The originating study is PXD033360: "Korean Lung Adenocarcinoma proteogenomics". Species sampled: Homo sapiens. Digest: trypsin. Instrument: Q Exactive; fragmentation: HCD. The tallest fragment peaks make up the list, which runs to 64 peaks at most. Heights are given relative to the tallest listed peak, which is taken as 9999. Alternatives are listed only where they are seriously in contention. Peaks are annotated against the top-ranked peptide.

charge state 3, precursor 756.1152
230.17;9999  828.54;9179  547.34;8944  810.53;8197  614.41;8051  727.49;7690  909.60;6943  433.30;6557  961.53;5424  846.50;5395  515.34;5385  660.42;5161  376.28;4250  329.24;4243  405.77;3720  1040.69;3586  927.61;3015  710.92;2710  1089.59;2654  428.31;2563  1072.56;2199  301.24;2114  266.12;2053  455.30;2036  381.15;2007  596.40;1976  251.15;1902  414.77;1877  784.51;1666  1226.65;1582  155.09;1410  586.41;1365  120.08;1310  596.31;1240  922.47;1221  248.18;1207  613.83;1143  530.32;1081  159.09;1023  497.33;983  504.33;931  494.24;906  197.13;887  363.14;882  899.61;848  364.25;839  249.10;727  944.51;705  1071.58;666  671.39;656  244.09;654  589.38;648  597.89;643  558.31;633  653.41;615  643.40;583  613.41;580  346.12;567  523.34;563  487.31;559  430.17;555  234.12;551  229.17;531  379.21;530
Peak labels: 376.28 = y1 | 433.30 = y2 | 547.34 = y3 | 660.42 = y4 | 846.50 = y5 | 961.53 = y6 | 1089.59 = y7 | 1226.65 = y8 | 613.83 = y8^2 | 329.24 = b1 | 428.31 = b2 | 515.34 = b3 | 614.41 = b4 | 727.49 = b5 | 828.54 = b6 | 927.61 = b7 | 1040.69 = b8 | 589.38 = b9^2 | 653.41 = b10^2 | 710.92 = b11^2 | 530.32 = y3-NH3 | 643.40 = y4-NH3 | 944.51 = y6-NH3 | 1071.58 = y7-H2O | 1072.56 = y7-NH3 | 497.33 = b3-H2O | 596.40 = b4-H2O | 810.53 = b6-H2O | 909.60 = b7-H2O | 301.24 = a1 | 586.41 = a4 | 899.61 = a7 | 244.09 = internal QD | 251.15 = internal LH | 266.12 = internal HQ | 379.21 = internal LHQ | 381.15 = internal HQD | 430.17 = internal QDW | 494.24 = internal LHQD | 159.09 = W immonium | 230.17 = tag ion
Ranked matches:
1. (tmt)-VVSVLTVLHQDWLNGK(tmt) (confidence 99%)
Elemental formula: C99[13C]8H174N24[15N]2O27
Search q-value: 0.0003
Neutral mass: 2265.324 Da
Order not shown by the fragments: none